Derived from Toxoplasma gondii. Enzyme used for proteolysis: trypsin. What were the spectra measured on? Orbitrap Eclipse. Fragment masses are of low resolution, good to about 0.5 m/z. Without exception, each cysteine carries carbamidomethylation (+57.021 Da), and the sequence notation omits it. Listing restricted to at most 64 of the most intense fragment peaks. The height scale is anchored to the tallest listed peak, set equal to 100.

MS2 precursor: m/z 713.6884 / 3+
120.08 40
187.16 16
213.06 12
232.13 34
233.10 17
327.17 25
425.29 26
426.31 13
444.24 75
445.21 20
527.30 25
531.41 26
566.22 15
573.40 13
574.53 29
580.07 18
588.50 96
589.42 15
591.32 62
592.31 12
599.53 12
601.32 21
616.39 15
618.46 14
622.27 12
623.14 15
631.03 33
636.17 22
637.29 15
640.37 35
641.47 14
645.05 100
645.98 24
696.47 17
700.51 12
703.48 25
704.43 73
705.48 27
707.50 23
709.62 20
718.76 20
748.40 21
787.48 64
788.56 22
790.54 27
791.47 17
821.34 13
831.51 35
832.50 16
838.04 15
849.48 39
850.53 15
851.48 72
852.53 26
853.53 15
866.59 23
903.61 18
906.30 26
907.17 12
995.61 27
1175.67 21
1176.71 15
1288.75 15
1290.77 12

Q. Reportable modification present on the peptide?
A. Yes: oxidation on M15.

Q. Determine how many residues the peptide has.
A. 19 residues.

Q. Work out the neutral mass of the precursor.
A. Subtract 1.00728 from the m/z and multiply the result by 3: 2138.043 Da.

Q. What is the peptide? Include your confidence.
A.
- GLVHGHFTPDNLFIM(+15.99)PDGR	confident, 99%

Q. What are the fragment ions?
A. 120.08 is F immonium, 232.13 is y2, 425.29 is b8++, 444.24 is y4, 445.21 is y4 13C, 588.50 is b11++, 591.32 is y5, 592.31 is y5 13C, 601.32 is b6, 645.05 is b12++, 696.47 is y12++, 704.43 is y6, 705.48 is y6 13C, 709.62 is b13-H2O++, 718.76 is b13++, 748.40 is b7, 831.51 is b8-H2O, 832.50 is b8-H2O 13C, 849.48 is b8, 850.53 is b8 13C, 851.48 is y7, 852.53 is y7 13C, 1175.67 is b11, 1176.71 is b11 13C, 1288.75 is b12, 1290.77 is y11

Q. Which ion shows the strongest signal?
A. Ion b12++ is the peak at m/z 645.05: the first 12 residues (GLVHGHFTPDNL), charge 2+.

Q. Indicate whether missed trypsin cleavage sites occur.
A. There are none.